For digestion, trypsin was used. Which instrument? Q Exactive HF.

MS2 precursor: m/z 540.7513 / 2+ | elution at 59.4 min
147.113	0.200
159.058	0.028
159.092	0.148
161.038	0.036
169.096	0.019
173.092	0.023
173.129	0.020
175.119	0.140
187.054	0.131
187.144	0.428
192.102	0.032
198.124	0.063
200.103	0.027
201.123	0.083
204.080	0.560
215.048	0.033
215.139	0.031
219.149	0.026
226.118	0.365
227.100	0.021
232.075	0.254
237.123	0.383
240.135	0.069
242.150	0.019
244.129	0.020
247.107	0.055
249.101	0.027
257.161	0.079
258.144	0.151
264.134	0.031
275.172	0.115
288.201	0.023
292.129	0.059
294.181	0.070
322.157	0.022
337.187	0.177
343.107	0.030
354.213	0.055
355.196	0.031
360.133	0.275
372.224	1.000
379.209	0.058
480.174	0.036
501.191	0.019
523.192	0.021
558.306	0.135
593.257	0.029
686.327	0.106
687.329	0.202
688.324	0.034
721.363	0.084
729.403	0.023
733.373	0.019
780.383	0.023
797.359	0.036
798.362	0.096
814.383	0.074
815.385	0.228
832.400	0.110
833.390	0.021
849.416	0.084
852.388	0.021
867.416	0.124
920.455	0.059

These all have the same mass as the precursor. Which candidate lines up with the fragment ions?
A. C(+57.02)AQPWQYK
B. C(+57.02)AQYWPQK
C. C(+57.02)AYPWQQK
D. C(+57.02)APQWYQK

The answer is B. Matching the b and y ions to the spectrum gives 6 for A, 10 for B, 5 for C and 5 for D.

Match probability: 99%
Fragment annotation: 147.11 [y1] | 275.17 [y2] | 372.22 [y3] | 558.31 [y4] | 721.36 [y5] | 849.42 [y6] | 920.46 [y7] | 232.08 [b2] | 360.13 [b3] | 523.19 [b4] | 257.16 [y2-H2O] | 258.14 [y2-NH3] | 354.21 [y3-H2O] | 355.20 [y3-NH3] | 832.40 [y6-NH3] | 343.11 [b3-NH3] | 204.08 [a2] | 198.12 [int(PQ-CO)] | 200.10 [int(AQ)] | 226.12 [int(PQ)] | 264.13 [int(QY-CO)] | 292.13 [int(QY)] | 159.09 [W immonium]